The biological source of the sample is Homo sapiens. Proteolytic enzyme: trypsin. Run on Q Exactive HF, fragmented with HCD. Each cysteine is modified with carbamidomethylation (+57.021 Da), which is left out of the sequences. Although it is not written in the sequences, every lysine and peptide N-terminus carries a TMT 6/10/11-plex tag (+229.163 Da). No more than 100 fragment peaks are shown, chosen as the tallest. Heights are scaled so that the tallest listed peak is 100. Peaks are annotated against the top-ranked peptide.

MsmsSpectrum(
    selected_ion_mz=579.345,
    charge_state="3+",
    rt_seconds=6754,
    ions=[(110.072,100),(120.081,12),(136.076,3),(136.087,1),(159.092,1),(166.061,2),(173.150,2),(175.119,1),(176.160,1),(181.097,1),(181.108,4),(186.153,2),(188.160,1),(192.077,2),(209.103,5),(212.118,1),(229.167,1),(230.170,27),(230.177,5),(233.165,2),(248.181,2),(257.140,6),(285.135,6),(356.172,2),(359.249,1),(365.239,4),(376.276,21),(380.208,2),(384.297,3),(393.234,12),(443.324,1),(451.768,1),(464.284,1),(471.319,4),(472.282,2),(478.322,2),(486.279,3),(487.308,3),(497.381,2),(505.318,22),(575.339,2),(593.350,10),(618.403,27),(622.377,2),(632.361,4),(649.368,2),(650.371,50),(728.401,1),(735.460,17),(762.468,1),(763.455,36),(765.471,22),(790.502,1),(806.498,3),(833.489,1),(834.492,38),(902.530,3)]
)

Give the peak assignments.
- y1 +K, 376.28
- y2 +E, 505.32
- y3 +L, 618.40
- y4 +F, 765.47
- y5 +H, 902.53
- y5(2+), 451.77
- b1 +Y, 393.23
- b3 +LS, 593.35
- b4 +G, 650.37
- b5 +I, 763.46
- b6 +A, 834.49
- b7(2+) +H, 486.28
- y1-NH3, 359.25
- y2-H2O, 487.31
- b3-H2O, 575.34
- b4-H2O, 632.36
- a1, 365.24
- a2, 478.32
- a4, 622.38
- a5, 735.46
- a6, 806.50
- internal AH-CO, 181.11
- internal AH, 209.10
- internal HF-CO, 257.14
- internal HF, 285.14
- internal AHF, 356.17
- Imm-H, 110.07
- Imm-F, 120.08
- Imm-Y, 136.08
- intact tag, 230.17

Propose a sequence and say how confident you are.
1) YLSGIAHFLEK, probability 99%

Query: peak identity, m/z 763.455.
Assignment for m/z 763.455: b5, i.e. the first 5 residues (YLSGI), charge 1+.